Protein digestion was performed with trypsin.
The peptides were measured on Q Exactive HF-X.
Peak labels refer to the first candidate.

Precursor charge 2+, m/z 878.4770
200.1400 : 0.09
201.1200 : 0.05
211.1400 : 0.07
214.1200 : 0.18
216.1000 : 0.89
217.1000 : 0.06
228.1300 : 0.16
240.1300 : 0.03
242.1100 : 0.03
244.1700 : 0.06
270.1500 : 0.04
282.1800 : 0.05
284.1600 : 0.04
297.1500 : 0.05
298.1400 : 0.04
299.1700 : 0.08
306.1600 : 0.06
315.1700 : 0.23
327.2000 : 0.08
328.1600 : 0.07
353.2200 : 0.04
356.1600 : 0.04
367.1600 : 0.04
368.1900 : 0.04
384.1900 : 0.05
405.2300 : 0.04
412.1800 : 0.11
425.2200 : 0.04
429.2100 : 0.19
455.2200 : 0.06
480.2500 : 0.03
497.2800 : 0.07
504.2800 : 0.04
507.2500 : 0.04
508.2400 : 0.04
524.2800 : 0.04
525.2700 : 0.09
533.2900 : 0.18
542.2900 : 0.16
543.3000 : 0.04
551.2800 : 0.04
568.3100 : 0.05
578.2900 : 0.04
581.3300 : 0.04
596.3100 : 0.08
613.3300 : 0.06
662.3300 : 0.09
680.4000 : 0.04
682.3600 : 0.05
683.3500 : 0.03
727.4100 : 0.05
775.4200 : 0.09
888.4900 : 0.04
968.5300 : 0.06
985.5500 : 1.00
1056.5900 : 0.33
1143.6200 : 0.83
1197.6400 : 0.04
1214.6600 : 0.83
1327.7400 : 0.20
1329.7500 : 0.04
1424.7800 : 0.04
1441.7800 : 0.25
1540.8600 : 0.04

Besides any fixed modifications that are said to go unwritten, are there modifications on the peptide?
No, none.

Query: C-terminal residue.
Arginine (R)

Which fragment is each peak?
306.1600,y2
405.2300,y3
533.2900,y4
662.3300,y5
775.4200,y6
888.4900,y7
985.5500,y8
1056.5900,y9
1143.6200,y10
1214.6600,y11
1327.7400,y12
1441.7800,y13
1540.8600,y14
216.1000,b2
315.1700,b3
429.2100,b4
542.2900,b5
613.3300,b6
968.5300,y8-NH3
1197.6400,y11-NH3
1424.7800,y13-NH3
297.1500,b3-H2O
298.1400,b3-NH3
412.1800,b4-NH3
524.2800,b5-H2O
525.2700,b5-NH3
596.3100,b6-NH3
682.3600,b7-H2O
214.1200,internal NV
282.1800,internal APL
299.1700,internal NLA
328.1600,internal NVN
581.3300,internal PLLEQ
680.4000,internal PLLEQV

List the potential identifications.
TNVNLASAPLLEQVMR
Assignment confidence: almost certain, 99%
Alternative assignments: n/a

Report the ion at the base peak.
m/z 985.5500 is labelled y8, which refers to the last 8 residues (PLLEQVMR), charge 1+.

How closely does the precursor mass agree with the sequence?
The computed m/z is 878.4747; the error is therefore +2.6 ppm.